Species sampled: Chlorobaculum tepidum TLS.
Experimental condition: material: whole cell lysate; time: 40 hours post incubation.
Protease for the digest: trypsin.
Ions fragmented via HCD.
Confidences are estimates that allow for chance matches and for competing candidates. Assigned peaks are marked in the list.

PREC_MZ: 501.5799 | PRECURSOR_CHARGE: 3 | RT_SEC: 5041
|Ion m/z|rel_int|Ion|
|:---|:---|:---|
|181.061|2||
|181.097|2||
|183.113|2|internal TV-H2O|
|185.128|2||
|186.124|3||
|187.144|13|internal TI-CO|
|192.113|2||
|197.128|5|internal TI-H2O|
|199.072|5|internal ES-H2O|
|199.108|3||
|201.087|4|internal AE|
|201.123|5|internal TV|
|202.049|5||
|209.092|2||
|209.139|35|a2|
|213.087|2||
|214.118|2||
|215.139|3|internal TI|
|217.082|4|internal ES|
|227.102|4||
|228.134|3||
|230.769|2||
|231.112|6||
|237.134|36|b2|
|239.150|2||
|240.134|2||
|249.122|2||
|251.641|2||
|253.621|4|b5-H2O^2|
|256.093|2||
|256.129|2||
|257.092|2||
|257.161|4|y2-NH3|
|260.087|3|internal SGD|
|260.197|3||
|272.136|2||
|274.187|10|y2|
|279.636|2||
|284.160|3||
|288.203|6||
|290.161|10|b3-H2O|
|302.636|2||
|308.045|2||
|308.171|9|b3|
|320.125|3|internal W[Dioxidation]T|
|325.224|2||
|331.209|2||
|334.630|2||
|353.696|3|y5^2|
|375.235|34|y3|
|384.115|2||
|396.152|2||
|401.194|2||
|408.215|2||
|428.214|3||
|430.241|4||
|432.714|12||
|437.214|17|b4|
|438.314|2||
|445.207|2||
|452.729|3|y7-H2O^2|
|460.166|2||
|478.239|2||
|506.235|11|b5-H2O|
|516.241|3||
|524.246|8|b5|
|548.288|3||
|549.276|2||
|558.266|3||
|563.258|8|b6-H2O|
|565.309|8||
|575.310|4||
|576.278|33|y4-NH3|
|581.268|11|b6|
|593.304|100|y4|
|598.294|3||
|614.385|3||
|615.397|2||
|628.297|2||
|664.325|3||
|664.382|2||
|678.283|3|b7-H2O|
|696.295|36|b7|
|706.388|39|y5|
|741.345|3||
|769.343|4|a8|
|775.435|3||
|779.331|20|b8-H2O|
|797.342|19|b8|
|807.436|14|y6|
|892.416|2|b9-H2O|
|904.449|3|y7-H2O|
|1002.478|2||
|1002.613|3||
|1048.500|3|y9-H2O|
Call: HVAESGDTIW[Dioxidation]TVR
Confidence in the match: 0.90
Chemical formula: C64H99N19O23 | Monoisotopic mass: 1501.7161 Da | Backbone bonds with an ion: 10 of 12 | Protein match: Sulfite reductase, dissimilatory-type, beta subunit (dsrB-1, Q8KE39) | Position in protein: 46-58 | Measured neutral mass: 1501.718 Da | Residues the ladder does not order: H1-V2, V12-R13